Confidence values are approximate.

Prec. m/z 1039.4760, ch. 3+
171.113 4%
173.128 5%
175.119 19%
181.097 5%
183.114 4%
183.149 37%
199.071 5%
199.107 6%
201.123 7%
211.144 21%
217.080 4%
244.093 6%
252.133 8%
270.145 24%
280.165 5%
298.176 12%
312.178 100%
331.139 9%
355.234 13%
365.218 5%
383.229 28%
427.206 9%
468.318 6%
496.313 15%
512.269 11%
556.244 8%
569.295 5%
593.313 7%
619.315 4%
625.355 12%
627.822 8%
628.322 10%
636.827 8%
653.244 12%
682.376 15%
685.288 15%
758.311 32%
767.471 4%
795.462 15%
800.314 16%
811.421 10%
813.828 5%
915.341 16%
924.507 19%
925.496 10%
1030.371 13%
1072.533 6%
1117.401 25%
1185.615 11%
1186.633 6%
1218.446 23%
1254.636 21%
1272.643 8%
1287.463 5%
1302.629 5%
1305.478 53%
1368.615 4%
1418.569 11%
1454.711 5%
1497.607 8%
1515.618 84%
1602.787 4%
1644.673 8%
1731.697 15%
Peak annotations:
GL internal 171.113
SL-CO internal 173.128
y1 175.119
PT-H2O internal 181.097
SL-H2O internal 183.114
a2 183.149
SE-H2O internal 199.071
PT internal 199.107
SL internal 201.123
b2 211.144
SE internal 217.080
EN internal 244.093
PTA-H2O internal 252.133
PTA internal 270.145
PIS-H2O internal 280.165
PIS internal 298.176
y2 312.178
a4 355.234
b4-H2O 365.218
b4 383.229
y3 427.206
a5 468.318
b5 496.313
PTAIE internal 512.269
y4 556.244
PTAIEG internal 569.295
b6 625.355
y11++ 653.244
b7 682.376
y5 685.288
y13++ 758.311
b8 795.462
y6 800.314
y14-H2O++ 813.828
y7 915.341
b9 924.507
y8 1030.371
y9 1117.401
b11 1185.615
y10 1218.446
b12-H2O 1254.636
b12 1272.643
y11-H2O 1287.463
y11 1305.478
y12 1418.569
y13-H2O 1497.607
y13 1515.618
y14 1644.673
y15 1731.697
Suggested sequence: IPTAIEGLENFSLSEPISTSDDDEEDHR - probable
PTMs: none
Calculated monoisotopic mass: 3115.4106 Da
Mass error: -1.4 ppm
Matched intensity: 89%
Bond coverage: 24 of 27
Protein's organism: Ruegeria pomeroyi
Observed mass: 3115.406 Da
Residues the ladder does not order: I1-P2, T3-A4, N10-F11

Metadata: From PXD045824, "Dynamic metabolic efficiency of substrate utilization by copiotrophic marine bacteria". Species in the dataset: Alteromonas macleodii and Ruegeria pomeroyi DSS-3. The sample: strain: DSS-3; material: cells; medium: glucose + acetate. Protease: trypsin. MS used: Orbitrap Fusion.